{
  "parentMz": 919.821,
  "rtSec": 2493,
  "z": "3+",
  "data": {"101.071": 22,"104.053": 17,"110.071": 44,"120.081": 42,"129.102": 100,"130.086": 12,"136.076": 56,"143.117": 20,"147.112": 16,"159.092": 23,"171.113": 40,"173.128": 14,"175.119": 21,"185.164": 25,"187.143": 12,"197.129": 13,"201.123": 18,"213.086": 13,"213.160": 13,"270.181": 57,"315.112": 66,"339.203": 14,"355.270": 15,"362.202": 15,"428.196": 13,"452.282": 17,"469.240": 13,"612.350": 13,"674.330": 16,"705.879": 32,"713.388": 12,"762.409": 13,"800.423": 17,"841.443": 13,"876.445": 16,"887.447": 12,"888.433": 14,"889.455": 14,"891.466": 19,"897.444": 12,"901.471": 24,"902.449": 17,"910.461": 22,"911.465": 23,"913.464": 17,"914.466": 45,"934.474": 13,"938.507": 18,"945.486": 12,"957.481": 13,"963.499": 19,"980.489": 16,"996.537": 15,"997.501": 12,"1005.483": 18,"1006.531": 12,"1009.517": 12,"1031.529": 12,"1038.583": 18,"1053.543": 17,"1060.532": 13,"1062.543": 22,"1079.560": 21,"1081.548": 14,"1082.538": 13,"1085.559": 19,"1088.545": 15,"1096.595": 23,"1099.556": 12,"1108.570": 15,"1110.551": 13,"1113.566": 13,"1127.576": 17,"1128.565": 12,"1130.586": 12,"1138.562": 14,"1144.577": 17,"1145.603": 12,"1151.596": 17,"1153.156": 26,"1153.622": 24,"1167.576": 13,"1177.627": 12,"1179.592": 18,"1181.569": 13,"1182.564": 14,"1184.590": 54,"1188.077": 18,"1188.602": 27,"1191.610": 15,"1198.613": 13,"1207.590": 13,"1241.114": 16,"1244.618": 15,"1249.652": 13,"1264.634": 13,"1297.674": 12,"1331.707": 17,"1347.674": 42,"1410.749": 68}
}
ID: LGVISINTAIEADIYGNVNSTHIGGTK
Probability: 50%
Other contenders: LGVISINTAIEADLYGNVNSTHIGGTK (prob. 50%)
Mass alone cannot separate the I and L versions.
Neutral mass: 2756.441 Da
Labelled peaks for the first candidate: y1-H2O+ = 129.102 | b3+ = 270.181 | imm. Y = 136.076 | y12+ = 1184.590 | y9+ = 914.466 | imm. H = 110.071 | y13+ = 1347.674 | b2+ = 171.113 | a2+ = 143.117 | y23-NH3++ = 1179.592 | y23++ = 1188.077 | y22++ = 1144.577 | y11+ = 1127.576 | b5-H2O+ = 452.282 | y8+ = 800.423 | y13++ = 674.330 | y19++ = 980.489 | y1+ = 147.112 | y4+ = 362.202 | y24++ = 1244.618 | y17++ = 888.433 | y11-NH3+ = 1110.551 | y6+ = 612.350 | y12-NH3+ = 1167.576 | b23++ = 1198.613 | b26-NH3++ = 1297.674 | y9-NH3+ = 897.444 | y7+ = 713.388 | y1-NH3+ = 130.086

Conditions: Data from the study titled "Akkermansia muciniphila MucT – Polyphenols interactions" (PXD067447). Organism(s): Akkermansia muciniphila ATCC BAA-835. The sample: strain: MucT (ATCC BAA-835); material: cells; medium: basal medium; treatment: vehicle control; time: 21 h. The peptides come from proteins digested with trypsin. Instrument: Orbitrap Exploris 480; fragmentation: HCD.